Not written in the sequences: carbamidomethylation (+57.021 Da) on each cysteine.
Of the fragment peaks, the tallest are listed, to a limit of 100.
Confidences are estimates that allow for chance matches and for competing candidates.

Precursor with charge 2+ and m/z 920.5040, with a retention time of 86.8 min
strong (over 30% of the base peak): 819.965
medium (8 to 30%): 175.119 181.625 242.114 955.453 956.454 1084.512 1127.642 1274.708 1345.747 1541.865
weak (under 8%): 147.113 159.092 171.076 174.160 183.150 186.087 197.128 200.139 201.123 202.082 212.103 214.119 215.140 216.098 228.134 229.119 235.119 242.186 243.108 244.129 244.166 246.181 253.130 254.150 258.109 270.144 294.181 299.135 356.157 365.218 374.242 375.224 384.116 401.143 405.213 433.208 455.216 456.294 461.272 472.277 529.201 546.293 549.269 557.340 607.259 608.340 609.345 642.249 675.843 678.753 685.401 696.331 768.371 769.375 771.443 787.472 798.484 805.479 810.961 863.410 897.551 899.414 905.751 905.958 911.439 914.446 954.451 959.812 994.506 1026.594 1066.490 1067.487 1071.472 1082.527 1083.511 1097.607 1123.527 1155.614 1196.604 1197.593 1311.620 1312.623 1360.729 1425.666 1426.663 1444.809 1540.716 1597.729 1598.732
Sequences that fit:
* SNPPVAFTEVLQTPAIR [almost certain, 99%]
Calculated mass: 1838.9890 Da
Precursor error: +2.4 ppm
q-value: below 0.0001
Observed mass: 1838.993 Da
Stretches of unproven order: S1-N2, P14-I16
Explained peaks: 175.119: y1 | 197.128: internal PV | 201.123: internal EV-28 | 202.082: b2 | 212.103: internal NP | 229.119: internal EV | 270.144: internal TPA | 294.181: internal PPV | 299.135: b3 | 365.218: internal PPVA | 456.294: y4 | 549.269: b6-17 | 557.340: y5 | 685.401: y6 | 696.331: b7-17 | 771.443: y14^2 | 798.484: y7 | 810.961: y15-18^2 | 819.965: y15^2 | 897.551: y8 | 1026.594: y9 | 1127.642: y10 | 1155.614: b11 | 1274.708: y11 | 1345.747: y12 | 1444.809: y13 | 1541.865: y14

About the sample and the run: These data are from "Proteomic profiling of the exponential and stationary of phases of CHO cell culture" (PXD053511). Sampled organism(s): Cricetulus griseus. The proteins were cleaved with trypsin. These are HCD spectra acquired on Orbitrap Eclipse.